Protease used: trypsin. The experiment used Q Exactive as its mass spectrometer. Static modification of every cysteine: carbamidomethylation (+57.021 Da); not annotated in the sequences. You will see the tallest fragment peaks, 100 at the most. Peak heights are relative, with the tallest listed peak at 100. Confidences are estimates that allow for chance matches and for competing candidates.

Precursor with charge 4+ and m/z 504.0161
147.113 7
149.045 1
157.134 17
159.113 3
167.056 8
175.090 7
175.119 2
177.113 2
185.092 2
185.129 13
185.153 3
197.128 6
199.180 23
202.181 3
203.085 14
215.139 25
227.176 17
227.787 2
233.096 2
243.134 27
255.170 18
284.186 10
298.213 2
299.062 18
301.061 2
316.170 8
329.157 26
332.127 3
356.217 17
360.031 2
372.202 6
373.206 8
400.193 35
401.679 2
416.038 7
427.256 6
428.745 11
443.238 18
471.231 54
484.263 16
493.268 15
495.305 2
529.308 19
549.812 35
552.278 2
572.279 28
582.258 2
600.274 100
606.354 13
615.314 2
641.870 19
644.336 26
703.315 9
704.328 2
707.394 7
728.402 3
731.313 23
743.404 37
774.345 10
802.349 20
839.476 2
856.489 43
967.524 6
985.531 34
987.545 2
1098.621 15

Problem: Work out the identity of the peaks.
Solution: 147.113 y1 +K; 373.206 y3 +PE; 529.308 y4 +R; 644.336 y5 +D; 743.404 y6 +V; 372.202 y6^2; 856.489 y7 +L; 428.745 y7^2; 985.531 y8 +E; 493.268 y8^2; 1098.621 y9 +L; 549.812 y9^2; 606.354 y10^2 +L; 641.870 y11^2 +A; 707.394 y12^2 +M; 329.157 b3 +RGD; 400.193 b4 +A; 471.231 b5 +A; 600.274 b6 +E; 731.313 b7 +M; 802.349 b8 +A; 401.679 b8^2; 967.524 y8-H2O; 484.263 y8-H2O^2; 582.258 b6-H2O; 443.238 a5; 572.279 a6; 703.315 a7; 157.134 AL-CO internal; 175.090 MA-CO internal; 185.129 AL internal; 199.180 LL-CO internal; 203.085 MA internal; 215.139 LE-CO internal; 227.176 LL internal; 243.134 LE internal; 298.213 ALL internal; 316.170 MAL internal; 332.127 AEM internal; 356.217 LLE internal; 427.256 ALLE internal

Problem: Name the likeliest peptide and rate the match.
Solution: {"RGDAAEMALLELVDRPEK": "confident"}

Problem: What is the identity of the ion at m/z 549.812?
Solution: m/z 549.812 is identified as y9^2, representing the last 9 residues (LELVDRPEK), charge 2+.